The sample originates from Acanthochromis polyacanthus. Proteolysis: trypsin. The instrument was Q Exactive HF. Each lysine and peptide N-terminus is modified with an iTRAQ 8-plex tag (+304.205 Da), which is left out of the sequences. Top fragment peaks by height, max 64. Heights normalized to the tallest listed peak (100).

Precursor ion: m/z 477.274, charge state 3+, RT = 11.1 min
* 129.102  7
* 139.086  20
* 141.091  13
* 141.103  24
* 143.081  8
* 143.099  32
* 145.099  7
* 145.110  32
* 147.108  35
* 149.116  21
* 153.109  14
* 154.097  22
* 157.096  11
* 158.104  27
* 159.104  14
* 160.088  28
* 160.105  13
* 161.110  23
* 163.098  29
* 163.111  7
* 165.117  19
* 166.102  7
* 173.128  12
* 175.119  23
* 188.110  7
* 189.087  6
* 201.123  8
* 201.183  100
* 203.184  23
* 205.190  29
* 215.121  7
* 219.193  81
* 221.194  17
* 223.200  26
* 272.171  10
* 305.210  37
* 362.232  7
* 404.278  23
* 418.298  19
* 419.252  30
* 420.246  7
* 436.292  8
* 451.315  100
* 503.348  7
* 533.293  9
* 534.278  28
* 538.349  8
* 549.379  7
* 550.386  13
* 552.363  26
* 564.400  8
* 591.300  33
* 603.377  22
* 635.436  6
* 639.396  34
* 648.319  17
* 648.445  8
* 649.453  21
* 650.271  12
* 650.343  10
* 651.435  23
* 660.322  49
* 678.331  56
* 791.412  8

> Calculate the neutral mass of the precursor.
Applying (m/z − 1.00728) × 3 yields 1428.800 Da.

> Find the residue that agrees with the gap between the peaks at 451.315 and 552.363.
The spacing comes out at 101.048. That corresponds to threonine (T), residue mass 101.048.

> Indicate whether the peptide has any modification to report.
No modifications to list.

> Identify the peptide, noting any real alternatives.
NDGSLSTK
Match probability: 0.99
Next best: nothing close

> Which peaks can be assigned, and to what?
451.315: y1
678.331: b4
660.322: b4-H2O
305.210: intact tag
639.396: y3
591.300: b3
419.252: b1
534.278: b2
552.363: y2
791.412: b5

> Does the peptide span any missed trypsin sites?
No site was missed.

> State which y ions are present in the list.
y1, y2 and y3.